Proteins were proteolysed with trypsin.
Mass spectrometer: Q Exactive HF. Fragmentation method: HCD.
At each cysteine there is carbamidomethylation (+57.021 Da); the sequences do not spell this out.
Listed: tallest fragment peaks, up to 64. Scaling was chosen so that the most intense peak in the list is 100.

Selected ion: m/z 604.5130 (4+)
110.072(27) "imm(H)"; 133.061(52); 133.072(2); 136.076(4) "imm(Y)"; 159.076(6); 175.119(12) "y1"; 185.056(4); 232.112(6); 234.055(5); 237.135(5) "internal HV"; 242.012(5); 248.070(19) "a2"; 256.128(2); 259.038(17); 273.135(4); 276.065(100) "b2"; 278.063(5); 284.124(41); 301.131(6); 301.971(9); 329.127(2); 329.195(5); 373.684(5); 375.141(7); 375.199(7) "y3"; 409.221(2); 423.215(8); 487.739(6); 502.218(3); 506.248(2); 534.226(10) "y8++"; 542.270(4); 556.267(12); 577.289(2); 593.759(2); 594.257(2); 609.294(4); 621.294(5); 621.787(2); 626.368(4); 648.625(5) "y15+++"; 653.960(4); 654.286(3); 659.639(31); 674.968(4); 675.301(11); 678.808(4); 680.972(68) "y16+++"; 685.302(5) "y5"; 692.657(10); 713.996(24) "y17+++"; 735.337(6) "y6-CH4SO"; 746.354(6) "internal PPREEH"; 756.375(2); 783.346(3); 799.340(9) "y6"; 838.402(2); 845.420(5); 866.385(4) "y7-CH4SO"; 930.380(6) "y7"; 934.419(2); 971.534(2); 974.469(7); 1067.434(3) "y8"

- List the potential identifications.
  DCVPPREEHVEHMNYM[Oxidation]AER [95%]; or DCVPPREEHVEHM[Oxidation]NYMAER [5%]
The doubt is over which residue is modified.